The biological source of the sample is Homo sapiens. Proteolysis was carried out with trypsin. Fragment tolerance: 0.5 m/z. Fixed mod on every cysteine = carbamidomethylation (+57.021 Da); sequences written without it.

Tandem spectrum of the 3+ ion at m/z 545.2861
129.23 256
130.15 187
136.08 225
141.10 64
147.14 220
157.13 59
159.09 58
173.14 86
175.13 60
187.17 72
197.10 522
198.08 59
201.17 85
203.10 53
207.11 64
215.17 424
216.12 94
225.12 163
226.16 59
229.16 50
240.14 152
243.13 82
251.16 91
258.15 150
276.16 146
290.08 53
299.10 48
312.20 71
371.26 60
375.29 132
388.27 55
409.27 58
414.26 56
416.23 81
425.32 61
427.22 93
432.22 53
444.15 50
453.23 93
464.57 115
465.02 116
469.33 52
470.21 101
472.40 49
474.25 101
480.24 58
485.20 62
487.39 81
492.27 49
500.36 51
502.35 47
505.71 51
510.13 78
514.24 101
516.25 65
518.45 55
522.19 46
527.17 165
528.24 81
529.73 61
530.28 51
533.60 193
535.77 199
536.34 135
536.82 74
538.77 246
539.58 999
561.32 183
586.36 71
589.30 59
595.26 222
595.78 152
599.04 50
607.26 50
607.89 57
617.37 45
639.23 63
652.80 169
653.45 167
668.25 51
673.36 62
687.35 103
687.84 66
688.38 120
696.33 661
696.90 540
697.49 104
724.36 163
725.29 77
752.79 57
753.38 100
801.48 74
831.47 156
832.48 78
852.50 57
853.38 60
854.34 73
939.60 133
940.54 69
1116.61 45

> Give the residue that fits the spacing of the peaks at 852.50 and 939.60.
The gap amounts to 87.10; the matching residue is serine (S) at residue mass 87.03.

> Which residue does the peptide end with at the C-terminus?
The residue is lysine (K).

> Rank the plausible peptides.
ELSDLHSKYSVVEK (prob. 99%)

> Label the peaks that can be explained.
147.14 (y1) | 276.16 (y2) | 375.29 (y3) | 474.25 (y4) | 561.32 (y5) | 724.36 (y6) | 852.50 (y7) | 939.60 (y8) | 470.21 (y8++) | 538.77 (y9++) | 595.26 (y10++) | 652.80 (y11++) | 696.33 (y12++) | 753.38 (y13++) | 243.13 (b2) | 258.15 (y2-H2O) | 225.12 (b2-H2O) | 312.20 (b3-H2O) | 215.17 (a2) | 427.22 (b4-H2O or y7++) | 539.58 (prec-H2O+++) | 136.08 (imm. Y) | 725.29 (y6 iso1) | 940.54 (y8 iso1)

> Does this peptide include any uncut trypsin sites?
1 altogether: after K8.